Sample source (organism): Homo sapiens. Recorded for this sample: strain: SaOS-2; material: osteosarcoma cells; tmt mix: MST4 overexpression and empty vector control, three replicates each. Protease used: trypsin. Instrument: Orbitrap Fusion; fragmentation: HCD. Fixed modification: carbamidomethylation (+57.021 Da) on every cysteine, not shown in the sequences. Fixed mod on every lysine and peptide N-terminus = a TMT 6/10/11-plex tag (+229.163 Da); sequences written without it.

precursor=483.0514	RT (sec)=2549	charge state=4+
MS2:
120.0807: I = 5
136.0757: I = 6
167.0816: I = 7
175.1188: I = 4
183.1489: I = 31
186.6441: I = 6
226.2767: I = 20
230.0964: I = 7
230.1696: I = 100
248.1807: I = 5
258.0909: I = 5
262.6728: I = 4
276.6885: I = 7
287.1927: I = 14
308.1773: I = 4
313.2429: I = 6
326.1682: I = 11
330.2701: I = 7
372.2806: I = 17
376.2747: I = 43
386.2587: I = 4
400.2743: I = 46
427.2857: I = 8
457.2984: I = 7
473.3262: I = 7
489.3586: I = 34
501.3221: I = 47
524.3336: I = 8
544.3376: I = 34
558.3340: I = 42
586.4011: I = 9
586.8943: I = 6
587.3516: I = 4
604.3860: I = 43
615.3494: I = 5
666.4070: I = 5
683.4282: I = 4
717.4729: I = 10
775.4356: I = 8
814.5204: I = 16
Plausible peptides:
1. GITPCKPIDIK	0.99
Precursor mass error: +1.4 ppm
Bonds covered: 9 of 10
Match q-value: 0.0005
Protein: Dihydroxyacetone phosphate acyltransferase (GNPAT, O15228)
Observed mass: 1928.176 Da
Residues the ladder does not order: C5-K6
Fragment annotation: 230.0964 PC-CO internal; 230.1696 intact tag; 258.0909 PC internal; 287.1927 b1; 326.1682 PID internal; 372.2806 a2; 376.2747 y1; 400.2743 b2; 473.3262 a3; 489.3586 y2; 501.3221 b3; 558.3340 b6^2; 604.3860 y3; 615.3494 PCK internal; 666.4070 y7^2; 683.4282 KPID internal; 717.4729 y4; 814.5204 y5